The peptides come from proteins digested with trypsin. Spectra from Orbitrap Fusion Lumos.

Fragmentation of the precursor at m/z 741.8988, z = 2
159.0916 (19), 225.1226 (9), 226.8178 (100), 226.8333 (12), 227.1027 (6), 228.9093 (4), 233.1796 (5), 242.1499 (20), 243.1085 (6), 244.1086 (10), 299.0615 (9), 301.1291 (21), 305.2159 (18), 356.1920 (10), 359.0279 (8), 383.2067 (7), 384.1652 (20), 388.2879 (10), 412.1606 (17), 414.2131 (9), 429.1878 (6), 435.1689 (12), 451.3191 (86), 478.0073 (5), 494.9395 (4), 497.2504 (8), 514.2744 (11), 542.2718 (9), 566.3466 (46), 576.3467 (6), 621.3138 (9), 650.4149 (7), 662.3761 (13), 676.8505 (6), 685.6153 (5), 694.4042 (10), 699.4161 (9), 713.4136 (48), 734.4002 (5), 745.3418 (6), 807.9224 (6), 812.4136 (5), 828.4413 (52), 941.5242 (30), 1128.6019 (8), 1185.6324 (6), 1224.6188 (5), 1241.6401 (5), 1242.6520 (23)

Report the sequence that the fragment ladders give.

The neutral mass of the precursor (m/z 741.8988, 2+) is 1481.783 Da.

Take water plus a proton (19.018) as the start and read the y series from the C-terminus:
y1 451.3191: +432.3013 = K(+304.21)
y2 566.3466: +115.0275 = D
y3 713.4136: +147.0670 = F
y4 828.4413: +115.0277 = D
y5 941.5242: +113.0829 = L/I
y? 1241.6401: +300.1159 = a mass that would fit H + Y, or N + W
The whole peptide (MH+) lies 241.15 above the last y ion, matching a mass that would fit L/I + Q

Start at 1.007 (a proton) and follow the b series from the N-terminus:
b2 242.1499: +241.1426 = a mass that would fit L/I + Q
b? 356.1920: +114.0421 = tentatively N, or G + G
b? 542.2718: +186.0798 = W

Putting the steps together: <241.1426><114.0421>WLDFDK[TMTpro]. This is not a full sequence. L = Leu or Ile.

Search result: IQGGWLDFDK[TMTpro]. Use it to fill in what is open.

IQ accounts for the 241.1426 gap (calc. 241.143).
GG accounts for the 114.0421 gap (calc. 114.043).
Its calculated mass is 1481.784 Da, and the precursor gives 1481.783.

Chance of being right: 99%
Interpreted peaks:
451.3191,y1 +K[TMTpro]
566.3466,y2 +D
713.4136,y3 +F
828.4413,y4 +D
941.5242,y5 +L
1241.6401,y8 +GGW
242.1499,b2 +IQ
356.1920,b4 +GG
542.2718,b5 +W
1224.6188,y8-NH3
225.1226,b2-NH3
514.2744,a5
243.1085,int QGG
244.1086,int GW
301.1291,int GGW
414.2131,int GGWL
429.1878,int QGGW
159.0916,imm(W)
305.2159,cleaved tag